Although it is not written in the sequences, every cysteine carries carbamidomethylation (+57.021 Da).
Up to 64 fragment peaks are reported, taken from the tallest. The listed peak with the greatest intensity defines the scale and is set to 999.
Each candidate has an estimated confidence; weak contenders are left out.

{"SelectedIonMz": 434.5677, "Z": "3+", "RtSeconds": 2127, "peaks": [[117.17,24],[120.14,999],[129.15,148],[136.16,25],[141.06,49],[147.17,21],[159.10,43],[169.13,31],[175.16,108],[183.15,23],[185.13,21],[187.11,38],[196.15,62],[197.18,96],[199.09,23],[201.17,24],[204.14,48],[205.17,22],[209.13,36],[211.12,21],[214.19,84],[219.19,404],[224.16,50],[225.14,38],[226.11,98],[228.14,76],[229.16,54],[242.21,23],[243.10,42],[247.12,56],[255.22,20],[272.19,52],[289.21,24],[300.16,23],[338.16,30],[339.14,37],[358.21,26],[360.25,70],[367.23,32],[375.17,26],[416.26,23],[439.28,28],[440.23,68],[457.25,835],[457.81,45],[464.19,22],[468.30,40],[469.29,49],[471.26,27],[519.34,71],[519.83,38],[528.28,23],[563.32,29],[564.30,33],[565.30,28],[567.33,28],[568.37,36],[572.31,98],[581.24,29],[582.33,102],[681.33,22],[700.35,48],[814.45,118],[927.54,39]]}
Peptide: FVQLNKDPANR
Assignment confidence: 99%
Mods: none
Cleavages seen: 9 of 10
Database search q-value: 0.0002
Protein: Uncharacterized protein (AB1Y20_019981, A0AB34JTT7)
Location: 311-321
Organism: Prymnesium parvum
Residues whose order the peaks leave open: F1-V2
Marked peaks:
* 120.14 = F immonium
* 457.25 = y4
* 219.19 = a2
* 814.45 = y7
* 175.16 = y1
* 572.31 = y5
* 360.25 = y3
* 440.23 = y4-NH3
* 247.12 = b2
* 700.35 = y6
* 927.54 = y8
* 564.30 = b10++
* 439.28 = y4-H2O
* 471.26 = b4-NH3
* 358.21 = b3-NH3
* 375.17 = b3
* 289.21 = y2
* 528.28 = y9++

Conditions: Taxon: Prymnesium parvum. Digestion enzyme: trypsin. Recorded with HCD fragmentation (instrument: Orbitrap Fusion). Fragments were measured at unit resolution, so match them within 0.5 m/z.